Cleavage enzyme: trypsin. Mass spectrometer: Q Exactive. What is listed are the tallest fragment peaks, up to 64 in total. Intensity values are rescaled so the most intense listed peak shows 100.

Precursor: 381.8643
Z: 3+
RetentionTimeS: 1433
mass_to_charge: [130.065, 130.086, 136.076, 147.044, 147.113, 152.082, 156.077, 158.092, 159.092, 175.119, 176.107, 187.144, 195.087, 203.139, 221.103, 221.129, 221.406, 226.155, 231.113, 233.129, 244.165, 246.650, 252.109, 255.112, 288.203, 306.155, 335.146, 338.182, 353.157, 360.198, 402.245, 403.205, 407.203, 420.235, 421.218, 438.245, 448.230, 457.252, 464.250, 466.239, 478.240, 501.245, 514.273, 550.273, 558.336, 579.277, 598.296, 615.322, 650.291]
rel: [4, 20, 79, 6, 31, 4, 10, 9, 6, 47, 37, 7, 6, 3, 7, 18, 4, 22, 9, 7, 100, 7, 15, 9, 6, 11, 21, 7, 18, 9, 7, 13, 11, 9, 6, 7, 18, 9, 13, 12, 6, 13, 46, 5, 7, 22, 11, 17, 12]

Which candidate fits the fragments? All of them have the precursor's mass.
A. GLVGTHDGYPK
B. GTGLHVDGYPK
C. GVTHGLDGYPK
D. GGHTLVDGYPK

Answer: D (GGHTLVDGYPK). The b and y ion matches total 4 for A, 5 for B, 4 for C and 7 for D.

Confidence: 99%
Peaks accounted for: 130.09 y1-NH3; 136.08 imm(Y); 147.11 y1; 195.09 internal-GH; 226.16 y2-H2O; 244.17 y2; 252.11 b3; 335.15 b4-H2O; 353.16 b4; 438.25 a5; 448.23 b5-H2O; 464.25 y4; 466.24 b5; 579.28 y5